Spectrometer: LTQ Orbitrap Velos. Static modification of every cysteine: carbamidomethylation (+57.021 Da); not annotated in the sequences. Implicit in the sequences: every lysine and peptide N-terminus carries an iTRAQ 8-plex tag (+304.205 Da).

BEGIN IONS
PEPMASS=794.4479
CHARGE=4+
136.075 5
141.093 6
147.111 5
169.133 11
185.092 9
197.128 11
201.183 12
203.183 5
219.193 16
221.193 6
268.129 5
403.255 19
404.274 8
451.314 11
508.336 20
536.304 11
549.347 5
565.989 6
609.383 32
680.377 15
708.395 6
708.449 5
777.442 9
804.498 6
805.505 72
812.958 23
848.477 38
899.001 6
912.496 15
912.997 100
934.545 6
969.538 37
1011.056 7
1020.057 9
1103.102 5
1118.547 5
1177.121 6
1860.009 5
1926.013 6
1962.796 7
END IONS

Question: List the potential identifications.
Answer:
1) VGKFGPEETAAEITTTEPVTGK (confidence 99%)

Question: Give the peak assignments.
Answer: b12(2+) (913.00); y5 (805.51); b11(2+) (848.48); b13(2+) (969.54); y3 (609.38); b10(2+) (812.96); y2 (508.34); y5(2+) (403.26); y1 (451.31); int PV-CO (169.13); int PV (197.13); b9(2+) (777.44); b14(2+) (1020.06); b1 (404.27); b14-H2O(2+) (1011.06); b17-NH3(2+) (1177.12); y6 (934.55); b5(2+) (549.35); y4 (708.45)

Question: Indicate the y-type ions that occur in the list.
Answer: y1, y2, y3, y4, y5 and y6.

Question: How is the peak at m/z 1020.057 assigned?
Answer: Assignment for m/z 1020.057: b14(2+), i.e. the first 14 residues (VGKFGPEETAAEIT), charge 2+.